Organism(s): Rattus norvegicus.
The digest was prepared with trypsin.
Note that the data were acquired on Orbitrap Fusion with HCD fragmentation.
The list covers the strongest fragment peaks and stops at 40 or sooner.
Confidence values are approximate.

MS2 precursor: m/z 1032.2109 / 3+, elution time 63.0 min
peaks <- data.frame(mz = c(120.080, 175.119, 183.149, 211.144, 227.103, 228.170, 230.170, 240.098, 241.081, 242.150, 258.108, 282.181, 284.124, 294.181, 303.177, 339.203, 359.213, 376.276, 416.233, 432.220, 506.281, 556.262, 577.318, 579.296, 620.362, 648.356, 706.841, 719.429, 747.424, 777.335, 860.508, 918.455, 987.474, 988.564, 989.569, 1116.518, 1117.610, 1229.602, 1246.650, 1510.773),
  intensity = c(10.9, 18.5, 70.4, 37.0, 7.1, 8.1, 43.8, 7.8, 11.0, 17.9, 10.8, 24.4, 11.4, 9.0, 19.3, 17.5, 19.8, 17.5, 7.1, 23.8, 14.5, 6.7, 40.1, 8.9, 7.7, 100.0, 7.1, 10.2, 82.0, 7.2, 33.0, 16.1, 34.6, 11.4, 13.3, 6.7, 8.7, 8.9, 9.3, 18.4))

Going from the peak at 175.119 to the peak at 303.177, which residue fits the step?
A difference of 128.058 is observed; it matches glutamine (Q), residue mass 128.059.

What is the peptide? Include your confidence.
[TMT6plex]-EFAAVLQEEPLQPLALEPLTEDEQR
Chance of being right: 0.99
Next best: none

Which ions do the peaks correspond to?
y1	175.12
y2	303.18
y3	432.22
y6	777.34
y8	987.47
y9	1116.52
y10	1229.60
y13	1510.77
b1	359.21
b2	506.28
b3	577.32
b4	648.36
b5	747.42
b6	860.51
b7	988.56
b8	1117.61
b9	1246.65
a4	620.36
a5	719.43
int(PL-CO)	183.15
int(PL)	211.14
int(EP)	227.10
int(QE-H2O)	240.10
int(LQ)	242.15
int(QE)	258.11
int(PLA)	282.18
int(PLQ)	339.20
int(PLTED)	556.26
immonium F	120.08
cleaved tag	230.17
b7 isotope	989.57

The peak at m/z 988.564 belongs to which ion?
m/z 988.564 is assigned as b7, that is, the first 7 residues (EFAAVLQ), charge 1+.

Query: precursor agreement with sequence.
With a calculated m/z of 1032.2097, the error comes to +1.2 ppm.

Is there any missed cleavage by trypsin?
No missed sites.

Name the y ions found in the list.
y1, y2, y3, y6, y8, y9, y10 and y13.